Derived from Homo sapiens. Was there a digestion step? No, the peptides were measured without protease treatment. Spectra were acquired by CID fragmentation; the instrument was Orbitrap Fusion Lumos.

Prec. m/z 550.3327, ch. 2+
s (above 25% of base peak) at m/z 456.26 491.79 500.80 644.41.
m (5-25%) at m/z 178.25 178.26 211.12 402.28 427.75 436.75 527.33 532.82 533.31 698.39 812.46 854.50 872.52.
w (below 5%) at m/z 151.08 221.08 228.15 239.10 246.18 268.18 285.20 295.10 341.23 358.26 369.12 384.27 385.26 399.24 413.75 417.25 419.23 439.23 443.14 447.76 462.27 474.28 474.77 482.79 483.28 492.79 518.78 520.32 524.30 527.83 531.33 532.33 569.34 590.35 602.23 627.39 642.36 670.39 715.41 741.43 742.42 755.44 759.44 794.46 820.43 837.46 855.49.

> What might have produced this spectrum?
ARLDLERKV
Match probability: 0.99

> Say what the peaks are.
491.79	b8++
456.26	b4+
644.41	y5+
698.39	b6+
427.75	b7++
402.28	y3+
872.52	y7+
211.12	b2-NH3+
527.33	int(LERK)
759.44	y6+
228.15	b2+
837.46	b7-NH3+
482.79	b8-H2O++
569.34	b5+
483.28	b8-NH3++
384.27	y3-H2O+
285.20	int(RK)
741.43	y6-H2O+
246.18	y2+
742.42	y6-NH3+
670.39	a6+
531.33	y4+
385.26	y3-NH3+
399.24	int(LER)
855.49	y7-NH3+
627.39	y5-NH3+
439.23	b4-NH3+
419.23	b7-NH3++
341.23	b3+

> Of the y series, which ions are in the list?
y2, y3, y4, y5, y6 and y7.

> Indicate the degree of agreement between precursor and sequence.
Against the calculated m/z of 550.3327, the error is -0.1 ppm.